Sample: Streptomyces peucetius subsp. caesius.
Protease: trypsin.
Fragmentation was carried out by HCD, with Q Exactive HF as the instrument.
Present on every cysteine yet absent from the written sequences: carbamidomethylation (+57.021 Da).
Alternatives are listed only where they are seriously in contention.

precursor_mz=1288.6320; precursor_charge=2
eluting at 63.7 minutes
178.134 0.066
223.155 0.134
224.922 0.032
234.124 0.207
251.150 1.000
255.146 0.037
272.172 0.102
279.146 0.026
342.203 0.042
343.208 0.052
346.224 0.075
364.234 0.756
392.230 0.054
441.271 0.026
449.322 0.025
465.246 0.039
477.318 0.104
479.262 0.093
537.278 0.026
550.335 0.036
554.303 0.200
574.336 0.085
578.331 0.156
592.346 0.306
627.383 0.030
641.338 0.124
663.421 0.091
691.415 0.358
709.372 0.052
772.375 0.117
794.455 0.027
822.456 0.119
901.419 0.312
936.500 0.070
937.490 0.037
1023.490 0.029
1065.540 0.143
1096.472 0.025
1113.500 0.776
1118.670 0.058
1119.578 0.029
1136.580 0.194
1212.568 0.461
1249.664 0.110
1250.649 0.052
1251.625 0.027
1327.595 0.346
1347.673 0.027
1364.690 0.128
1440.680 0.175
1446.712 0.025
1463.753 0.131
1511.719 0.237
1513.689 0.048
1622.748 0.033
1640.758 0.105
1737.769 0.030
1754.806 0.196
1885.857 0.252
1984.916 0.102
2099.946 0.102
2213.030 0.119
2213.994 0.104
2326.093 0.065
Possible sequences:
- LHILDVMNEAIDVPDEMSPNAPR: confident
Modified residues: none
Molecular formula: C110H178N30O37S2
Intensity explained: 88%
Source protein: Polyribonucleotide nucleotidyltransferase (pnp, A0ABY6IDH1)
Protein positions: 559-581
Species: Streptomyces peucetius
Precursor neutral mass: 2575.249 Da
Order not fixed by the main ion series: L1-H2, P14-D15, P19-N20, P22-R23
Labelled peaks:
mz,ion
251.150,b2
1113.500,y10
364.234,b3
1212.568,y11
691.415,b6
1327.595,y12
901.419,y8
592.346,b5
1885.857,y17
1511.719,y14
554.303,y5
1754.806,y16
1136.580,b10
1440.680,y13
1065.540,b9
223.155,a2
1463.753,b13
1364.690,b12
641.338,y6
822.456,b7
2213.030,y20
772.375,y7
1249.664,b11
1640.758,y15
477.318,b4
1984.916,y18
272.172,y2
2099.946,y19
479.262,internal-HILD
663.421,a6
574.336,b5-H2O
346.224,b3-H2O
936.500,b8
2326.093,y21
343.208,y3
342.203,internal-ILD
255.146,y2-NH3
1622.748,y15-H2O
1737.769,y16-NH3
1347.673,b12-NH3
794.455,a7
537.278,y5-NH3
441.271,internal-ILDV
449.322,a4
1096.472,y10-NH3